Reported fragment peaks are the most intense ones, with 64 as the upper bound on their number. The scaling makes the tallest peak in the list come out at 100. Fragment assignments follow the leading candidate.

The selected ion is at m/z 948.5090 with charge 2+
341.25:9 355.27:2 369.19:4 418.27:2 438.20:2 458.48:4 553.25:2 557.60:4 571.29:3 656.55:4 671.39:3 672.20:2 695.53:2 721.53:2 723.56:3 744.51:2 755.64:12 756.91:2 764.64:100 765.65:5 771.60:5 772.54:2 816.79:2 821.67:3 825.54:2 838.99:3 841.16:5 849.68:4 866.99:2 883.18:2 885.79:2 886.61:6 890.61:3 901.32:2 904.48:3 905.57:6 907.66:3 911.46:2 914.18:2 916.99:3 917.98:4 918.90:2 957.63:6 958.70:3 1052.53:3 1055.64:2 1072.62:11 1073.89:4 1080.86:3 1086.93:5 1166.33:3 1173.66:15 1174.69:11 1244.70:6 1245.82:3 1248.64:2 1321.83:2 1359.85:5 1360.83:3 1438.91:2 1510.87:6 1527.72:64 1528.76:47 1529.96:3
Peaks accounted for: 764.64 is y15^2+ | 1527.72 is y15 | 1528.76 is y15 isotope | 1173.66 is y11 | 755.64 is y15-H2O^2+ | 1072.62 is y10 | 1174.69 is y11 isotope | 341.25 is a4 | 957.63 is y9 | 886.61 is y8 | 1510.87 is y15-NH3 | 1244.70 is y12 | 1359.85 is y13 | 771.60 is y7 | 458.48 is y4 | 557.60 is y5 | 849.68 is y17^2+ | 656.55 is y6 | 1360.83 is y13 isotope | 723.56 is b8 | 1245.82 is y12 isotope | 958.70 is y9 isotope | 772.54 is y7 isotope | 1438.91 is b15 | 1055.64 is y10-NH3 | 695.53 is a8
Possible sequences:
1. VVGIPADATDADDVVAIVR - almost certain, 99%
Explained intensity: 75% | Bonds covered: 12 of 18 | Residues the ladder does not order: G3-I4, P5-A6, A16-R19

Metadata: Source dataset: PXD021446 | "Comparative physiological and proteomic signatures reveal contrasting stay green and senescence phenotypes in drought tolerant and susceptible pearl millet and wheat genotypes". The study's record names Triticum aestivum and [Pennisetum] glaucum subsp. monodii. The sample: extract: total protein, SDS-PAGE pre-fractionated, in-gel tryptic digest. The enzyme used for digestion was trypsin. The measurements used LTQ Orbitrap Elite as the mass spectrometer and CID for fragmentation. Low-resolution MS/MS; allow 0.5 m/z on fragment masses.